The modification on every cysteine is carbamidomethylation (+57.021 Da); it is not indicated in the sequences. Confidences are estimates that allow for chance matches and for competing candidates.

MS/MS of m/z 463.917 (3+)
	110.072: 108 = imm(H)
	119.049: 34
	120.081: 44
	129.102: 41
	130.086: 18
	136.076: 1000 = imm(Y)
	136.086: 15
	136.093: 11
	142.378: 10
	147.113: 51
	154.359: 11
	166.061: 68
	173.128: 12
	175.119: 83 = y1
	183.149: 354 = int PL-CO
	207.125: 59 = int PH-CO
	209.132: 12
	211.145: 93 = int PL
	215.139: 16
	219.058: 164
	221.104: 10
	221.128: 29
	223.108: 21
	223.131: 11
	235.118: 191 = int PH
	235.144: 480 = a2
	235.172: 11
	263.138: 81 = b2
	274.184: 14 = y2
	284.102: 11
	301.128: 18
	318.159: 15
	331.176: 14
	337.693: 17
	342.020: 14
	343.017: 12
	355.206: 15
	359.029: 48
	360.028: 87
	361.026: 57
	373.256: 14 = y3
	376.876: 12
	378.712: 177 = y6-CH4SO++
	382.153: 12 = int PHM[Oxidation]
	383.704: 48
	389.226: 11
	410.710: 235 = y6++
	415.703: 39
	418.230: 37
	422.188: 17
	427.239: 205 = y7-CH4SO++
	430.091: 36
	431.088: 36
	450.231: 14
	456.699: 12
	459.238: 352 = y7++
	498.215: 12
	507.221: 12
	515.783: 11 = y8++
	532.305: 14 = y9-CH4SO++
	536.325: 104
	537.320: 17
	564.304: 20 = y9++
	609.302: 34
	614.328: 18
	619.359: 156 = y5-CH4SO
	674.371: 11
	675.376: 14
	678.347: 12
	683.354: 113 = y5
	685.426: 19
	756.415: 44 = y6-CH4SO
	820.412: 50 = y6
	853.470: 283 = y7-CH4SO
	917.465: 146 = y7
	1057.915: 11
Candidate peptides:
  VYPLPHM[Oxidation]YVVR	confident
PTMs: oxidation on M7 | Calculated mass: 1388.7275 Da | Cleavages seen: 8 of 10 | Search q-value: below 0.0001 | Measured neutral mass: 1388.729 Da

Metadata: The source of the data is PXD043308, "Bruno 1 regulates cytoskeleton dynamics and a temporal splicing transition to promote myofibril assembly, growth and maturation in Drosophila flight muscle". The analysed material came from Drosophila melanogaster. Conditions of this sample: material: flight muscle. For digestion, trypsin was used. Spectra were acquired by HCD fragmentation; the instrument was Q Exactive HF.